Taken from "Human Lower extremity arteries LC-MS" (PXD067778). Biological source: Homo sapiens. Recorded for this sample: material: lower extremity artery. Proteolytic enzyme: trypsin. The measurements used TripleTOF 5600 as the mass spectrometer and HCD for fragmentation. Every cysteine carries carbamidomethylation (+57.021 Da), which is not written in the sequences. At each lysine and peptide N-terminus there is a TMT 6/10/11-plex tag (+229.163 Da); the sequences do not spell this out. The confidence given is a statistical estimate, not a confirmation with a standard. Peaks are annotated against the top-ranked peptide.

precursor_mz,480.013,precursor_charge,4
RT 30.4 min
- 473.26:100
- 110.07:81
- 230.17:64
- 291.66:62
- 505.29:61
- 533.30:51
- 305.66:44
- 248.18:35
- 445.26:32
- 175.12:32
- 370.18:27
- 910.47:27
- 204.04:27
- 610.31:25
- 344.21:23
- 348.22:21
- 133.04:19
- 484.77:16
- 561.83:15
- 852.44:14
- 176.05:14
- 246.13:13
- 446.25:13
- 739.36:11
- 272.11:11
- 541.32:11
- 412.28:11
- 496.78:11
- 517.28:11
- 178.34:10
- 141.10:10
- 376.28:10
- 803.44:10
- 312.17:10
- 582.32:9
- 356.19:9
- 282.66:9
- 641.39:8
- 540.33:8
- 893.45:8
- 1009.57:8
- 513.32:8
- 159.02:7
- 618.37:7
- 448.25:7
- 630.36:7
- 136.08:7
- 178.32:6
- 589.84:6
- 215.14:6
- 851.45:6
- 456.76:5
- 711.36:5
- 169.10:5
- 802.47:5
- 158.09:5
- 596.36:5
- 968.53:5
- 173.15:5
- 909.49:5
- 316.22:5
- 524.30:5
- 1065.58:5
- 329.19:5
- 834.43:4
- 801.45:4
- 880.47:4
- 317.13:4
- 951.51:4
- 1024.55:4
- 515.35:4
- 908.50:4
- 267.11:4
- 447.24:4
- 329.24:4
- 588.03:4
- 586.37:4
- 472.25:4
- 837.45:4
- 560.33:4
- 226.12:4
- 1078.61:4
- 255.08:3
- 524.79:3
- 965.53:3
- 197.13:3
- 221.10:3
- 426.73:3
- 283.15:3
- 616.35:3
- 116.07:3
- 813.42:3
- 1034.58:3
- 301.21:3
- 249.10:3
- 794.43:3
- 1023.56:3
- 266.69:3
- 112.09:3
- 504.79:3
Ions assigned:
175.12  y_1
348.22  y_3^2
968.53  y_6
484.77  y_6^2
533.30  y_7^2
589.84  y_8^2
344.21  b_1
473.26  b_2
610.31  b_3
305.66  b_3^2
739.36  b_4
370.18  b_4^2
852.44  b_5
426.73  b_5^2
158.09  y_1-NH3
880.47  y_5-NH3
951.51  y_6-NH3
524.30  y_7-H2O^2
524.79  y_7-NH3^2
834.43  b_5-H2O
316.22  a_1
445.26  a_2
582.32  a_3
711.36  a_4
141.10  int PA-CO
169.10  int PA
249.10  int EH-H2O
267.11  int EH
560.33  int SDK
110.07  imm H
112.09  imm R-NH3
136.08  imm Y
230.17  whole tag
Assignment: NEHELPASDKYR
Reliability: confident, 99%
Other contenders: none in contention
PTMs: only the fixed ones
Calculated monoisotopic mass: 1916.0158 Da
Explained intensity: 51%
Bonds covered: 8 of 11
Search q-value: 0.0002
Probable co-eluting peptide: TDAIPGR/2 at m/z 479.78, with y_3 329.19, y_5 513.32, b_3 517.28, b_4 630.36